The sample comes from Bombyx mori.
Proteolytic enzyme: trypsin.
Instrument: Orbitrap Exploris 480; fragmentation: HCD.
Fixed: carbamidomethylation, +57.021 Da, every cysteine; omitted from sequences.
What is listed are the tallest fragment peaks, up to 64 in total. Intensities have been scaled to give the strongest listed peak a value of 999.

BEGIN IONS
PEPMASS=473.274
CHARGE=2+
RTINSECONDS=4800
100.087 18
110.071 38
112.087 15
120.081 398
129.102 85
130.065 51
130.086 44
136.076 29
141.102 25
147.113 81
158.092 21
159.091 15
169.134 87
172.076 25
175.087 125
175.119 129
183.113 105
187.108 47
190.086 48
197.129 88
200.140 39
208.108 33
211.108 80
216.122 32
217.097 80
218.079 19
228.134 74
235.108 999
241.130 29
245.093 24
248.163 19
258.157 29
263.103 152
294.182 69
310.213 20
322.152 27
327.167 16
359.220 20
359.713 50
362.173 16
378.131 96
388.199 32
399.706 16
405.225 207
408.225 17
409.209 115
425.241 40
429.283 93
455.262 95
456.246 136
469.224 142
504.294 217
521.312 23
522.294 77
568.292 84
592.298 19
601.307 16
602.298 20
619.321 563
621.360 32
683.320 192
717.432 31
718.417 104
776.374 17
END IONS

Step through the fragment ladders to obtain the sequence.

The 2+ precursor at m/z 473.274 corresponds to a neutral mass of 944.533 Da.

y ladder, read from the C-terminal end, beginning with water plus a proton (19.018):
y1 147.113: +128.095 = K
y2 294.182: +147.069 = F
y3 409.209: +115.027 = a mass that would fit D
y4 522.294: +113.085 = L/I
y5 621.360: +99.066 = V
y6 718.417: +97.057 = P
Beyond the last y ion, up to the whole peptide (MH+): 227.12 = maybe A + R, or L/I + N, or Q + V; order not shown

The steps fix <227.12>PVL<115.027>FK, where a mass stands for residues that they leave open. Leu and Ile weigh the same, so both are written L.

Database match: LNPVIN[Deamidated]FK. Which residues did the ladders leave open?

227.12: LN, 227.127 by calculation
115.027: N[Deamidated], 115.027 by calculation
Its calculated mass is 944.533 Da, and the precursor gives 944.533.

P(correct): 0.95
Peak annotations:
imm. F 120.081
y1-H2O 129.102
y1-NH3 130.086
y1 147.113
a2 200.140
b2-NH3 211.108
b2 228.134
y2 294.182
internal PVI 310.213
y6++ 359.713
y3 409.209
internal PVIN[Deamidated] 425.241
y4 522.294
y5 621.360
y6 718.417